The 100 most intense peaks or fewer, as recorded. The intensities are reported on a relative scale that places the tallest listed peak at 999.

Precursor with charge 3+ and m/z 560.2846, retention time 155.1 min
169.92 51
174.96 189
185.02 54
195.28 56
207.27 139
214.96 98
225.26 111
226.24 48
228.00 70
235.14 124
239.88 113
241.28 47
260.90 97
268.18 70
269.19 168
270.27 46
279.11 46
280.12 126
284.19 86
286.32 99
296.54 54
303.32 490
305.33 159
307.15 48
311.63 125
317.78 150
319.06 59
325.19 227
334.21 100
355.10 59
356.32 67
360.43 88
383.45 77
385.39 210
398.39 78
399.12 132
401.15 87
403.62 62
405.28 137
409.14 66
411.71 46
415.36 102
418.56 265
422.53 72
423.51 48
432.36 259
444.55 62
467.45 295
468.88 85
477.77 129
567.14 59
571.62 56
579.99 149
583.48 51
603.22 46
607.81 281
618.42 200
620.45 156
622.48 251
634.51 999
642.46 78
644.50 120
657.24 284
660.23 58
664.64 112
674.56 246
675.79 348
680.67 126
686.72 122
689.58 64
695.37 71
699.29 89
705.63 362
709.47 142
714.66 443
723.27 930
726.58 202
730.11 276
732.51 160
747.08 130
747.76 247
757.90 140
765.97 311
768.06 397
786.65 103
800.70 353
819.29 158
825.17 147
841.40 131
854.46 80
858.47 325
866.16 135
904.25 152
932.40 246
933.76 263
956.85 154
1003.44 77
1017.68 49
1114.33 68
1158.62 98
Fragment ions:
y(2)+ +QR: 303.32
y(3)+ +D: 418.56
y(5)+ +SE: 634.51
y(6)+ +L: 747.76
y(10)+: 1158.62
y(10)++: 579.99
y(14)++: 723.27
b(2)+ +SF: 235.14
b(7)+: 620.45
b(12)++: 567.14
y(2)-NH3+: 286.32
b(9)-H2O++: 422.53
a(2)+: 207.27
Candidate: SFGGATVLQALSEDQR
Estimated confidence: very likely, 95%
Theoretical neutral mass: 1677.8322 Da
Mass error: -0.1 ppm
Backbone bonds with an ion: 8 of 15
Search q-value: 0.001
Protein match: Platelet-activating factor acetylhydrolase (Pla2g7, Q60963)
Residues: 272-287
Organism: Mus musculus
Stretches of unproven order: S1-F2, G3-T6, L8-A10, Q15-R16

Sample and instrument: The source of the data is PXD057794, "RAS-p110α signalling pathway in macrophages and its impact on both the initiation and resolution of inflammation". The sample under study is from Mus musculus. Sample conditions: material: culture supernatant (secretome). Proteolysis: trypsin. Note that the instrument was Q Exactive. Fragment m/z values are accurate only to about 0.5.